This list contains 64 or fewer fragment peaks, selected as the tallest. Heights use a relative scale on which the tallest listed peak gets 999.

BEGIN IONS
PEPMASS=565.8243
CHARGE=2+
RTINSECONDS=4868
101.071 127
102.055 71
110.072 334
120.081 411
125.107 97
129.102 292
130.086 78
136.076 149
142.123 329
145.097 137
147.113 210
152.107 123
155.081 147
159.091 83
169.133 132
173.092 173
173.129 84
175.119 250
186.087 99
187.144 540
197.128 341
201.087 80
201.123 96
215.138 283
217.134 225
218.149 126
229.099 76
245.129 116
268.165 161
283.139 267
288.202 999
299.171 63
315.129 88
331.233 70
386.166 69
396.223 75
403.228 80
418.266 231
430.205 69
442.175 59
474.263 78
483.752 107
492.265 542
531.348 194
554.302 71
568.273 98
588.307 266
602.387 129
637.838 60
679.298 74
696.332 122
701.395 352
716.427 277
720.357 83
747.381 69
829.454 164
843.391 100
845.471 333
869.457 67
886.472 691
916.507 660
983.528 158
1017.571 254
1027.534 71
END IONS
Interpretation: LTAENALSLAK [99%]
Modifications: none; Monoisotopic mass: 1129.6343 Da; Bond coverage: 9 of 10; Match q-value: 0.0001; Protein match: Golgb1 protein (Golgb1, B2RWW2); Protein positions: 3144-3154; Precursor neutral mass: 1129.634 Da; Stretches of unproven order: L1-T2
Annotation:
102.055 E immonium
129.102 y1-H2O
130.086 y1-NH3
147.113 y1
187.144 a2
197.128 b2-H2O
201.123 y2-NH3
215.138 b2
218.149 y2
268.165 b3-H2O
299.171 internal-NAL
315.129 internal-AEN
331.233 y3
386.166 internal-AENA
418.266 y4
531.348 y5
602.387 y6
716.427 y7
845.471 y8
916.507 y9

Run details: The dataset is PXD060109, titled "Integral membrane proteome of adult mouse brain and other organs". The sample originates from Mus musculus. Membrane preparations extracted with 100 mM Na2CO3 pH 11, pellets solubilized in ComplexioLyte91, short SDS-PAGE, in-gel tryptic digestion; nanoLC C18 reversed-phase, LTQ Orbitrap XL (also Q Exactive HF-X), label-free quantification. Conditions of this sample: genotype: wild type; material: intestine; extract: integral membrane fraction (carbonate-extracted); time: adult. Digestion of the proteins employed trypsin.